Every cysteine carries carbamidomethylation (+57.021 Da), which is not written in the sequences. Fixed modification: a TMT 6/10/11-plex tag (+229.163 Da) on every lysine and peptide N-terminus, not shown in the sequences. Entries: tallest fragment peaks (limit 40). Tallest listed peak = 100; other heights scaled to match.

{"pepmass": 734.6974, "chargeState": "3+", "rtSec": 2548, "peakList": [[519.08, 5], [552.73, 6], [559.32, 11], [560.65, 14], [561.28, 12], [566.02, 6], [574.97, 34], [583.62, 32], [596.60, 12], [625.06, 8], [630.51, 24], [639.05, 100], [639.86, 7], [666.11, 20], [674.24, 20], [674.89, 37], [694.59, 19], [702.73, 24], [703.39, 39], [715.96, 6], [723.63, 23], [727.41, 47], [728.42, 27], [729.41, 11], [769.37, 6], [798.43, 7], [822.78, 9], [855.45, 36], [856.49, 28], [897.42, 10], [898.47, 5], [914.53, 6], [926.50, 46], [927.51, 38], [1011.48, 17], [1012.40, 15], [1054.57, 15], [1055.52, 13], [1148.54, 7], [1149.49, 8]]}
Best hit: MNYMQNHQAGAPAPSLSR - 0.99
Modified residues: only the fixed ones
Molecular formula: C90[13C]4H149N28[15N]O28S2
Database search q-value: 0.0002
Protein match: Chromodomain-helicase-DNA-binding protein 8 (CHD8, Q9HCK8)
Location: 1962-1979
Organism: Homo sapiens
Measured neutral mass: 2201.070 Da
Order not shown by the fragments: M1-M4, P12-A13, P14-S15, L16-R18
Identified fragments: y5 559.32, b7^2+ 574.97, y12^2+ 596.60, b8^2+ 639.05, b9^2+ 674.24, b10^2+ 702.73, y7 727.41, y7 isotope 728.42, b4 769.37, y8 798.43, b13^2+ 822.78, y9 855.45, b5 897.42, b5 isotope 898.47, b15^2+ 914.53, y10 926.50, b6 1011.48, y11 1054.57, b7 1148.54

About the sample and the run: Derived from Homo sapiens. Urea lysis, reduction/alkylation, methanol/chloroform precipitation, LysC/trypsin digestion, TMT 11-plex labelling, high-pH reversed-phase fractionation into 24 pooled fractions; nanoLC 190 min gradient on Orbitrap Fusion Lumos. Proteins were proteolysed with trypsin. Acquisition details: instrument Orbitrap Fusion Lumos, fragmentation CID. Fragments were measured at unit resolution, so match them within 0.5 m/z.